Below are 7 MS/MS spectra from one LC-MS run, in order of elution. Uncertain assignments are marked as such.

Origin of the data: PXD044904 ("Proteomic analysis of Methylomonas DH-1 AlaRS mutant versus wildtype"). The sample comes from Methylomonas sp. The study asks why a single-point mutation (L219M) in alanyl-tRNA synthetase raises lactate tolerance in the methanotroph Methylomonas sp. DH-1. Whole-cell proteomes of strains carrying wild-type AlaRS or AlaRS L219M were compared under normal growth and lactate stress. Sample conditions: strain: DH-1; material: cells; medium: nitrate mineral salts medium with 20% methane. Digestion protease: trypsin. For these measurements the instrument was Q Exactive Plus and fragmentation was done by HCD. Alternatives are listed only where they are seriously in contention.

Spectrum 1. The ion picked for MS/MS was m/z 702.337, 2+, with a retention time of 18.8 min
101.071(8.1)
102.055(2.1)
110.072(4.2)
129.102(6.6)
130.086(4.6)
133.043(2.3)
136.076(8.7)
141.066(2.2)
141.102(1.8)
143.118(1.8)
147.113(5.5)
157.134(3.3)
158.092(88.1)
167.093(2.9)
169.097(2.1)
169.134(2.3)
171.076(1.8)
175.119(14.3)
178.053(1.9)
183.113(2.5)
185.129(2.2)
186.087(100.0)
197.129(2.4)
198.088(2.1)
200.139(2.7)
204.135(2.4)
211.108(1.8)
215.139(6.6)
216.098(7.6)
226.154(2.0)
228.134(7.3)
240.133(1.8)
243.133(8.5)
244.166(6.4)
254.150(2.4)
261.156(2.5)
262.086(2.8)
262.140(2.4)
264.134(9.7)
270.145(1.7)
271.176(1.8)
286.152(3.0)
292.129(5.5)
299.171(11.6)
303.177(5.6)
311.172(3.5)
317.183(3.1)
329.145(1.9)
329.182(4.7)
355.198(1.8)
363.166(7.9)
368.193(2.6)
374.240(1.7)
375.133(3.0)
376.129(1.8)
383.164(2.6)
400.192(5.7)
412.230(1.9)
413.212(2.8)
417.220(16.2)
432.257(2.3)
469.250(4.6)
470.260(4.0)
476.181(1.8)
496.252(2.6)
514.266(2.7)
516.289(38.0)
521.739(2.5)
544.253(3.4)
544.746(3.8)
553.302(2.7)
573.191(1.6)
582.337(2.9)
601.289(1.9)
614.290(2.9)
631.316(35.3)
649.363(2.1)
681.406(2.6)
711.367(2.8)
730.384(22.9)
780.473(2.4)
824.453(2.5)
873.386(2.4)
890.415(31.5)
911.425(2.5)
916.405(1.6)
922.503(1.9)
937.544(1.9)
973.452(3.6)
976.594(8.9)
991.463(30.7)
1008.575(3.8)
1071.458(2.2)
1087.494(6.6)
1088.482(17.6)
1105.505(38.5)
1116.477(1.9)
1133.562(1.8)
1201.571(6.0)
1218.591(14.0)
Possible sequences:
- [+57.0215]-GALNTC[+57.0215]VDVNQR, 75%
Annotation:
| m/z | ion |
|---|---|
| 175.119 | y1 |
| 303.177 | y2 |
| 417.220 | y3 |
| 516.289 | y4 |
| 631.316 | y5 |
| 730.384 | y6 |
| 890.415 | y7 |
| 991.463 | y8 |
| 1105.505 | y9 |
| 1218.591 | y10 |
| 186.087 | b2 |
| 299.171 | b3 |
| 413.212 | b4 |
| 514.266 | b5 |
| 286.152 | y2-NH3 |
| 400.192 | y3-NH3 |
| 614.290 | y5-NH3 |
| 873.386 | y7-NH3 |
| 973.452 | y8-H2O |
| 1087.494 | y9-H2O |
| 1088.482 | y9-NH3 |
| 544.253 | y9-H2O^2 |
| 544.746 | y9-NH3^2 |
| 1201.571 | y10-NH3 |
| 601.289 | y10-NH3^2 |
| 496.252 | b5-H2O |
| 158.092 | a2 |
| 271.176 | a3 |
| 157.134 | internal AL-CO |
| 185.129 | internal AL |
| 198.088 | internal NT-H2O |
| 200.139 | internal LN-CO |
| 216.098 | internal NT |
| 228.134 | internal LN |
| 262.086 | internal TC[+57.0215] |
| 311.172 | internal LNT-H2O |
| 329.145 | internal DVN |
| 329.182 | internal LNT |
| 375.133 | internal C[+57.0215]VD |
| 376.129 | internal NTC[+57.0215] |
| 476.181 | internal TC[+57.0215]VD |
| 101.071 | immonium Q |
| 133.043 | immonium C(cam) |

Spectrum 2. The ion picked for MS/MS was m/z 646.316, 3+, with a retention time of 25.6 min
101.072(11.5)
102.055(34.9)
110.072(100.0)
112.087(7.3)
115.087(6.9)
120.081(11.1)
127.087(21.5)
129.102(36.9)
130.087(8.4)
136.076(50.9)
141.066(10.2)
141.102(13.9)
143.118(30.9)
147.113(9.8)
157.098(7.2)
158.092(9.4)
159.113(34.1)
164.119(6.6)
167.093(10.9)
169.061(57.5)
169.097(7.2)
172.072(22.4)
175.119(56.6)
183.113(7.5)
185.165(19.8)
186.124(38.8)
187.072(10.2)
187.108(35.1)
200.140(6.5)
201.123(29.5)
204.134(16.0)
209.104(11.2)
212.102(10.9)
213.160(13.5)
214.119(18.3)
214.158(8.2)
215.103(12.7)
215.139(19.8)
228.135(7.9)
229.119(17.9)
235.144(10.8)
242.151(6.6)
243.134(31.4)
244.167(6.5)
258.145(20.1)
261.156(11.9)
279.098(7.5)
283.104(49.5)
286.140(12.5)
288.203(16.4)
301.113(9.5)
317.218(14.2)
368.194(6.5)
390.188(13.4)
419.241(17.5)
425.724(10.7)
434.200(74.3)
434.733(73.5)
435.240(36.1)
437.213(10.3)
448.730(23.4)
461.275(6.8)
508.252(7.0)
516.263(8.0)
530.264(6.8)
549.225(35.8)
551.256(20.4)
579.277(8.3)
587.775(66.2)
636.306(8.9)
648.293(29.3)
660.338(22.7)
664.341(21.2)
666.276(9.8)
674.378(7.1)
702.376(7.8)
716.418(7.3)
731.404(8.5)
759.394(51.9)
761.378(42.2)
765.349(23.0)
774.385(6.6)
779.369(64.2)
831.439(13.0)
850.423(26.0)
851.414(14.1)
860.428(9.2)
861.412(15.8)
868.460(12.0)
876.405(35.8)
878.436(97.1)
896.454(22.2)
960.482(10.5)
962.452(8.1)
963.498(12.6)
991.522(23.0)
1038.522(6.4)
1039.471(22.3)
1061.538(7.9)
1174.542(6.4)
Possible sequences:
- VYRPWGHYDLVDSGDR as its M+2 isotope, 90%
Calculated mass: 1933.9071 Da; Protein: mannose-1-phosphate guanylyltransferase (cpsB, A0A177ND79); Residues: 357-372
Annotation:
| m/z | ion |
|---|---|
| 175.119 | y1 |
| 434.200 | y4 |
| 549.225 | y5 |
| 648.293 | y6 |
| 761.378 | y7 |
| 876.405 | y8 |
| 1039.471 | y9 |
| 419.241 | b3 |
| 702.376 | b5 |
| 759.394 | b6 |
| 896.454 | b7 |
| 448.730 | b7^2 |
| 530.264 | b8^2 |
| 1174.542 | b9 |
| 587.775 | b9^2 |
| 158.092 | y1-NH3 |
| 878.436 | b7-H2O |
| 235.144 | a2 |
| 674.378 | a5 |
| 731.404 | a6 |
| 868.460 | a7 |
| 110.072 | immonium H |
| 112.087 | immonium R-NH3 |
| 136.076 | immonium Y |

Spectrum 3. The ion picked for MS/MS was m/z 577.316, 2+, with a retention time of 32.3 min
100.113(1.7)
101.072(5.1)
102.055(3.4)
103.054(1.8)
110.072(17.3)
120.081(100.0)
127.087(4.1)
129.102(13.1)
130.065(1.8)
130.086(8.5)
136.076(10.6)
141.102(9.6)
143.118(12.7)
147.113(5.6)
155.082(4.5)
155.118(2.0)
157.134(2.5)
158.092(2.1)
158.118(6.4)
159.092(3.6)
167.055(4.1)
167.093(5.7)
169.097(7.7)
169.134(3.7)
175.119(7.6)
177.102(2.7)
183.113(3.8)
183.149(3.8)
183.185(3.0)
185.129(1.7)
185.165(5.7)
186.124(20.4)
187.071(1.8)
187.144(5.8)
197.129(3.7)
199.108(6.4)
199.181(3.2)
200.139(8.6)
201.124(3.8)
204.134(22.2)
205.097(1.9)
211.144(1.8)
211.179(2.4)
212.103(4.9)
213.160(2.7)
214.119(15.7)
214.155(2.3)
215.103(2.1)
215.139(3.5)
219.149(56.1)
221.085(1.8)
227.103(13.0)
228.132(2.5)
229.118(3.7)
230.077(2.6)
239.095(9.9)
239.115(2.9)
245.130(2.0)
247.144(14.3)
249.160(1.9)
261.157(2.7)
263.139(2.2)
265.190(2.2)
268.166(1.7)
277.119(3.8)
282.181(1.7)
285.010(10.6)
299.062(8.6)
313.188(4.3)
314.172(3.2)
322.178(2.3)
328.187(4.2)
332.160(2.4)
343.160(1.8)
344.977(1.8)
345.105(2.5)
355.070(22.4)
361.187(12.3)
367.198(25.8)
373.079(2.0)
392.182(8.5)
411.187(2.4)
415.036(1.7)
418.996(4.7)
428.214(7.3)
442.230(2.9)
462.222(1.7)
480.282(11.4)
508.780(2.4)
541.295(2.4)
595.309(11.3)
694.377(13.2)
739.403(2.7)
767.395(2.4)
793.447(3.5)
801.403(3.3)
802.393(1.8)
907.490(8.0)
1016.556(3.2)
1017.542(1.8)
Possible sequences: none found

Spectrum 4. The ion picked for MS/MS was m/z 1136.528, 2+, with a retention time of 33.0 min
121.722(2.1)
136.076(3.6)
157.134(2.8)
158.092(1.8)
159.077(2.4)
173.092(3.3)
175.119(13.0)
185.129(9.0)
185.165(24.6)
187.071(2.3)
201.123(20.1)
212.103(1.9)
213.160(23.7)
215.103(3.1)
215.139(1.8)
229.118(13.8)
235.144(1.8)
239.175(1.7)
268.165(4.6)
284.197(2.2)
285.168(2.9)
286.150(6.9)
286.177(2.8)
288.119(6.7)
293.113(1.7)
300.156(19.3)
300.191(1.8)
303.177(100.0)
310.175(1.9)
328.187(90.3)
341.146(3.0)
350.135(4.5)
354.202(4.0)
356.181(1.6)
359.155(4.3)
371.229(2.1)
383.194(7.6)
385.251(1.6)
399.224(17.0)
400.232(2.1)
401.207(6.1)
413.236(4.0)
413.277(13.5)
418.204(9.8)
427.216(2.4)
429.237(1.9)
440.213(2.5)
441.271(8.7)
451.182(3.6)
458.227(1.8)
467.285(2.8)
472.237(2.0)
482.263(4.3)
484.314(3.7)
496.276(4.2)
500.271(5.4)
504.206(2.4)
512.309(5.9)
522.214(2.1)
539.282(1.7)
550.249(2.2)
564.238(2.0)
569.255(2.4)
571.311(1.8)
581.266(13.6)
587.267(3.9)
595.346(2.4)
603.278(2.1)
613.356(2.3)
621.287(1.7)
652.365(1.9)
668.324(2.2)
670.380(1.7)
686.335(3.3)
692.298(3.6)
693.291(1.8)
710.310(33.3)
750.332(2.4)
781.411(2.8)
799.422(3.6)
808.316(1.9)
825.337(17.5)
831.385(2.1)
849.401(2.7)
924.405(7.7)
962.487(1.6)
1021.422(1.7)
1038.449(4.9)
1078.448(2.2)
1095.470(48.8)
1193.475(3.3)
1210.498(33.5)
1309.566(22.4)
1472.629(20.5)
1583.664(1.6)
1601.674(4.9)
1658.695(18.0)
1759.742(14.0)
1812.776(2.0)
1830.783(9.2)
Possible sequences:
- LVDIATGEYVDGNVDEYDQR as its M+1 isotope, 99%
Calculated mass: 2270.0339 Da; Protein: Na(+)-translocating NADH-quinone reductase subunit C (nqrC, A0A177NBD5); Residues: 103-122
Annotation:
| m/z | ion |
|---|---|
| 175.119 | y1 |
| 303.177 | y2 |
| 418.204 | y3 |
| 581.266 | y4 |
| 710.310 | y5 |
| 825.337 | y6 |
| 924.405 | y7 |
| 1038.449 | y8 |
| 1095.470 | y9 |
| 1210.498 | y10 |
| 1309.566 | y11 |
| 1472.629 | y12 |
| 1601.674 | y13 |
| 1658.695 | y14 |
| 1759.742 | y15 |
| 1830.783 | y16 |
| 213.160 | b2 |
| 328.187 | b3 |
| 441.271 | b4 |
| 512.309 | b5 |
| 613.356 | b6 |
| 670.380 | b7 |
| 799.422 | b8 |
| 962.487 | b9 |
| 158.092 | y1-NH3 |
| 285.168 | y2-H2O |
| 286.150 | y2-NH3 |
| 564.238 | y4-NH3 |
| 692.298 | y5-H2O |
| 693.291 | y5-NH3 |
| 808.316 | y6-NH3 |
| 1021.422 | y8-NH3 |
| 1078.448 | y9-NH3 |
| 1193.475 | y10-NH3 |
| 1583.664 | y13-H2O |
| 1812.776 | y16-H2O |
| 310.175 | b3-H2O |
| 595.346 | b6-H2O |
| 652.365 | b7-H2O |
| 781.411 | b8-H2O |
| 185.165 | a2 |
| 300.191 | a3 |
| 413.277 | a4 |
| 484.314 | a5 |
| 157.134 | internal IA-CO |
| 159.077 | internal TG |
| 173.092 | internal AT |
| 185.129 | internal IA |
| 187.071 | internal GE |
| 201.123 | internal DI-CO |
| 215.103 | internal VD |
| 229.118 | internal DI |
| 268.165 | internal IAT-H2O |
| 286.177 | internal IAT |
| 288.119 | internal TGE |
| 293.113 | internal EY |
| 300.156 | internal DIA |
| 350.135 | internal GEY |
| 359.155 | internal ATGE |
| 399.224 | internal VDIA |
| 451.182 | internal TGEY |
| 136.076 | immonium Y |

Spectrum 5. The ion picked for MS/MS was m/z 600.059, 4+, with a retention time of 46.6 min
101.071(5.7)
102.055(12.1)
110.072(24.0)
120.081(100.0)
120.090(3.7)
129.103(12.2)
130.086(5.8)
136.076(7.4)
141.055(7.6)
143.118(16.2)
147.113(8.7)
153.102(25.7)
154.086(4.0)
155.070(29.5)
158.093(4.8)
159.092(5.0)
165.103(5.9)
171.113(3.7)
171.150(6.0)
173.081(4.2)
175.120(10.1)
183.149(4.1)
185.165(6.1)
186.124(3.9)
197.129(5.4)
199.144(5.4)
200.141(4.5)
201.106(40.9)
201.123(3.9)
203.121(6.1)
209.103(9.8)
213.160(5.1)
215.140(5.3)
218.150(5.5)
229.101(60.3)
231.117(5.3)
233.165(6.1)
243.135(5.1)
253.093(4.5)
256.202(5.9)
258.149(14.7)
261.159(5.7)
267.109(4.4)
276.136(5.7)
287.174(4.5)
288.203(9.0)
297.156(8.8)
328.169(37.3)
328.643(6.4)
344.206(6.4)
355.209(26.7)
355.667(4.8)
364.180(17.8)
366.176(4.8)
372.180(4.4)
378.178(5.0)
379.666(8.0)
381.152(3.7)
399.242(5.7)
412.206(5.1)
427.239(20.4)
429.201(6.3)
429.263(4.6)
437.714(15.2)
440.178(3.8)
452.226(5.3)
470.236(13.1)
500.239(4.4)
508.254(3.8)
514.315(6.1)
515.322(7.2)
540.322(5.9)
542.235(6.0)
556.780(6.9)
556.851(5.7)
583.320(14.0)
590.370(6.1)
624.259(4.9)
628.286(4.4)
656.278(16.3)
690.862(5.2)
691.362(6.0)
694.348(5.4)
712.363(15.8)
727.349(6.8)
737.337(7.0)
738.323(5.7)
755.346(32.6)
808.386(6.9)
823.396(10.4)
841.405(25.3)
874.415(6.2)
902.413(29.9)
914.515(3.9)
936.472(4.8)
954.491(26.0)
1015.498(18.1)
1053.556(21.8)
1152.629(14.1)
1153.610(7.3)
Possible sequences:
- FQEHNVFIPMVVLEELDHAK as its M+2 isotope, 99%
Calculated mass: 2394.2042 Da
Annotation:
| m/z | ion |
|---|---|
| 147.113 | y1 |
| 218.150 | y2 |
| 355.209 | y3 |
| 470.236 | y4 |
| 583.320 | y5 |
| 712.363 | y6 |
| 841.405 | y7 |
| 954.491 | y8 |
| 1053.556 | y9 |
| 1152.629 | y10 |
| 690.862 | y12^2 |
| 276.136 | b2 |
| 542.235 | b4 |
| 656.278 | b5 |
| 328.643 | b5^2 |
| 755.346 | b6 |
| 378.178 | b6^2 |
| 902.413 | b7 |
| 1015.498 | b8 |
| 508.254 | b8^2 |
| 556.780 | b9^2 |
| 129.103 | y1-H2O |
| 130.086 | y1-NH3 |
| 200.141 | y2-H2O |
| 201.123 | y2-NH3 |
| 452.226 | y4-H2O |
| 694.348 | y6-H2O |
| 823.396 | y7-H2O |
| 412.206 | y7-H2O^2 |
| 936.472 | y8-H2O |
| 737.337 | b6-H2O |
| 738.323 | b6-NH3 |
| 628.286 | a5 |
| 727.349 | a6 |
| 874.415 | a7 |
| 171.150 | internal VV-CO |
| 185.165 | internal VL-CO |
| 199.144 | internal VV |
| 201.106 | internal PM-CO |
| 203.121 | internal MV-CO |
| 209.103 | internal HA |
| 213.160 | internal VL |
| 215.140 | internal LE-CO |
| 229.101 | internal PM |
| 231.117 | internal MV |
| 233.165 | internal FI-CO |
| 243.135 | internal LE |
| 253.093 | internal DH |
| 261.159 | internal FI |
| 267.109 | internal EH |
| 328.169 | internal PMV |
| 366.176 | internal LDH |
| 372.180 | internal LEE |
| 381.152 | internal EHN |
| 427.239 | internal PMVV |
| 540.322 | internal PMVVL |
| 101.071 | immonium Q |
| 102.055 | immonium E |
| 110.072 | immonium H |
| 120.081 | immonium F |
| 691.362 | y12^2+i |

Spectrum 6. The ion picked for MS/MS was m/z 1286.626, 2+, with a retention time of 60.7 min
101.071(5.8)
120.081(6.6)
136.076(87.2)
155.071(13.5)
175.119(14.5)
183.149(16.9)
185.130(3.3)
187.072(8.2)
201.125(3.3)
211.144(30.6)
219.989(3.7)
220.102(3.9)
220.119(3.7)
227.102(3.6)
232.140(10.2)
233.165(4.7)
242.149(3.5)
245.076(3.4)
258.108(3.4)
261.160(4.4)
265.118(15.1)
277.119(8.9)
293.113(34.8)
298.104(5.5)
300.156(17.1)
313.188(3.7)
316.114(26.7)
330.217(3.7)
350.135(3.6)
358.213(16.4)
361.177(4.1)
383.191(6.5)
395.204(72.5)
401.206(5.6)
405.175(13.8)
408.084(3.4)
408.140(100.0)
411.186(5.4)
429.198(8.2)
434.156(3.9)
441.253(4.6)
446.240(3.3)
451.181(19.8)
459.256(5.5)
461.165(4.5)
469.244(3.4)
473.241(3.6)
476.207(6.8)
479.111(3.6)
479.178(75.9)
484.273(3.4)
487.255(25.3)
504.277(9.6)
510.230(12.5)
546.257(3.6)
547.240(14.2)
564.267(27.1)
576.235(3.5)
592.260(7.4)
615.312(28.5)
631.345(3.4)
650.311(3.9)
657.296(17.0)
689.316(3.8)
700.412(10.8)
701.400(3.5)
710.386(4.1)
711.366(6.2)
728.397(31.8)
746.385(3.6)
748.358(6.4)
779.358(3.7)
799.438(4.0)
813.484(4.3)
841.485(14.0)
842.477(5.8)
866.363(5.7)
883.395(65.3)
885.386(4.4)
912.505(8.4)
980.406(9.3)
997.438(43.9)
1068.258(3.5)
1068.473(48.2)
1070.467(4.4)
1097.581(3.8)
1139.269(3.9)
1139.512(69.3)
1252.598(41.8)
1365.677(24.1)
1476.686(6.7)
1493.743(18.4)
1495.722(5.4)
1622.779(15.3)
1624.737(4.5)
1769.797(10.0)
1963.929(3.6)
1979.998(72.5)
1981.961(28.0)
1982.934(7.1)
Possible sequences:
- YEDAIPLFEQLLAANPEFDYGR as its M+1 isotope, 99%
Calculated mass: 2570.2329 Da
Annotation:
| m/z | ion |
|---|---|
| 175.119 | y1 |
| 232.140 | y2 |
| 395.204 | y3 |
| 510.230 | y4 |
| 657.296 | y5 |
| 883.395 | y7 |
| 997.438 | y8 |
| 1068.473 | y9 |
| 1139.512 | y10 |
| 1252.598 | y11 |
| 1365.677 | y12 |
| 1493.743 | y13 |
| 1622.779 | y14 |
| 1979.998 | y17 |
| 293.113 | b2 |
| 408.140 | b3 |
| 479.178 | b4 |
| 592.260 | b5 |
| 689.316 | b6 |
| 866.363 | y7-NH3 |
| 980.406 | y8-NH3 |
| 461.165 | b4-H2O |
| 265.118 | a2 |
| 451.181 | a4 |
| 564.267 | a5 |
| 183.149 | internal IP-CO |
| 185.130 | internal AI |
| 187.072 | internal DA |
| 211.144 | internal IP |
| 227.102 | internal PE |
| 233.165 | internal LF-CO |
| 242.149 | internal QL |
| 245.076 | internal ED |
| 258.108 | internal EQ |
| 261.160 | internal LF |
| 277.119 | internal FE |
| 298.104 | internal EDA-H2O |
| 300.156 | internal DAI |
| 316.114 | internal EDA |
| 358.213 | internal PLF |
| 405.175 | internal FEQ |
| 429.198 | internal EDAI |
| 484.273 | internal EQLL |
| 487.255 | internal PLFE |
| 615.312 | internal PLFEQ |
| 728.397 | internal PLFEQL |
| 101.071 | immonium Q |
| 120.081 | immonium F |
| 136.076 | immonium Y |

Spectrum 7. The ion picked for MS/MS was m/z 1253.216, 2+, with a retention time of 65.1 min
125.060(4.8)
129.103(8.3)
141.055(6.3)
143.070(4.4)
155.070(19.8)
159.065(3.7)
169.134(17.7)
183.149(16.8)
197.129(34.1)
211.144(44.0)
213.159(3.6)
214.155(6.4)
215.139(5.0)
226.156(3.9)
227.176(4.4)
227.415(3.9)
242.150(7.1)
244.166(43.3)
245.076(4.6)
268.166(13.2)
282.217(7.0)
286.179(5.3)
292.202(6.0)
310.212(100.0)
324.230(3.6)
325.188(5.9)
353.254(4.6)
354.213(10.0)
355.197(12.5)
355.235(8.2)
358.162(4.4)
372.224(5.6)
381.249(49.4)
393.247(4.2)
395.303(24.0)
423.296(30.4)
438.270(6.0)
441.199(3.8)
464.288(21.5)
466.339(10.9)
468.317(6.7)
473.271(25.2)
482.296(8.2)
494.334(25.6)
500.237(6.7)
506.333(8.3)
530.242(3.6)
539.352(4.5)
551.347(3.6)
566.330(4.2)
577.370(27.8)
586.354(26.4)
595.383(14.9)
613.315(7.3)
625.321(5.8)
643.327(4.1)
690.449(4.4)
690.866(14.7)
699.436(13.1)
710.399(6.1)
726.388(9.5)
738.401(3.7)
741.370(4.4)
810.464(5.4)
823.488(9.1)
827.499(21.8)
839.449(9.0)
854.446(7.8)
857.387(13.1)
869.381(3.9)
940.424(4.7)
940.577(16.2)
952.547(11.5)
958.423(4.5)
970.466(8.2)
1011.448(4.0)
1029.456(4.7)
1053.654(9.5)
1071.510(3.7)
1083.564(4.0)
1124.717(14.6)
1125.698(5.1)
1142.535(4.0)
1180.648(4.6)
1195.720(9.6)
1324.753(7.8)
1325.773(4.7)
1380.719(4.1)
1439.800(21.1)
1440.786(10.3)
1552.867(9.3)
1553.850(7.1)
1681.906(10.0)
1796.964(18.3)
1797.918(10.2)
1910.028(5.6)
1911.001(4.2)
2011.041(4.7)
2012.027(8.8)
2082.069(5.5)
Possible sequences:
- LPVIATLDELDEAALIQILTQPK as its M+1 isotope, 99%
Calculated mass: 2503.4149 Da
Annotation:
| m/z | ion |
|---|---|
| 244.166 | y2 |
| 372.224 | y3 |
| 473.271 | y4 |
| 586.354 | y5 |
| 699.436 | y6 |
| 827.499 | y7 |
| 940.577 | y8 |
| 1053.654 | y9 |
| 1124.717 | y10 |
| 1195.720 | y11 |
| 1439.800 | y13 |
| 1552.867 | y14 |
| 1681.906 | y15 |
| 1796.964 | y16 |
| 1910.028 | y17 |
| 211.144 | b2 |
| 310.212 | b3 |
| 423.296 | b4 |
| 494.334 | b5 |
| 595.383 | b6 |
| 823.488 | b8 |
| 952.547 | b9 |
| 1180.648 | b11 |
| 1380.719 | b13 |
| 129.103 | y1-H2O |
| 226.156 | y2-H2O |
| 354.213 | y3-H2O |
| 355.197 | y3-NH3 |
| 810.464 | y7-NH3 |
| 292.202 | b3-H2O |
| 577.370 | b6-H2O |
| 690.449 | b7-H2O |
| 183.149 | a2 |
| 282.217 | a3 |
| 395.303 | a4 |
| 466.339 | a5 |
| 169.134 | internal PV-CO |
| 197.129 | internal PV |
| 213.159 | internal VI |
| 214.155 | internal IQ-CO |
| 215.139 | internal TL |
| 227.176 | internal LI |
| 242.150 | internal IQ |
| 245.076 | internal DE |
| 355.235 | internal LIQ |
| 358.162 | internal LDE |
| 381.249 | internal PVIA |
| 468.317 | internal LIQI |
| 482.296 | internal PVIAT |